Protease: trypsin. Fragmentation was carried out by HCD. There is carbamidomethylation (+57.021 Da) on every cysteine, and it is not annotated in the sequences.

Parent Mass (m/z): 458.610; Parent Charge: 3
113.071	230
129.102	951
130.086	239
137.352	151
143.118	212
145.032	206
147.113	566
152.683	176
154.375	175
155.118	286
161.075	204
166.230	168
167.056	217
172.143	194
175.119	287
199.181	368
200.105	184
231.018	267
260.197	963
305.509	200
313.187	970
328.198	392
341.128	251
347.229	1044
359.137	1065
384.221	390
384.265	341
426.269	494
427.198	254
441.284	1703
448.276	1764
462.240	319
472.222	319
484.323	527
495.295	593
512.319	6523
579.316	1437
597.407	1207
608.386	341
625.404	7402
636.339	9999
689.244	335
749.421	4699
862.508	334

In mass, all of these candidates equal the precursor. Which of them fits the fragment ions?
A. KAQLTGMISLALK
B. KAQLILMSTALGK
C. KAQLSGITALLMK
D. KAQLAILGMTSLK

KAQLAILGMTSLK, option D. A count of matched b and y ions gives 4 for A, 3 for B, 3 for C and 12 for D.

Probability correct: 0.99
Peaks accounted for: y_1-H2O = 129.102, y_1-NH3 = 130.086, y_1 = 147.113, a_2 = 172.143, AQ internal = 200.105, y_2 = 260.197, AQL internal = 313.187, b_3 = 328.198, y_3 = 347.229, AQLA internal = 384.221, QLAI internal = 426.269, b_4 = 441.284, y_4 = 448.276, a_5 = 484.323, b_5-NH3 = 495.295, b_5 = 512.319, y_5 = 579.316, a_6 = 597.407, b_6 = 625.404, y_6 = 636.339, y_7 = 749.421, y_8 = 862.508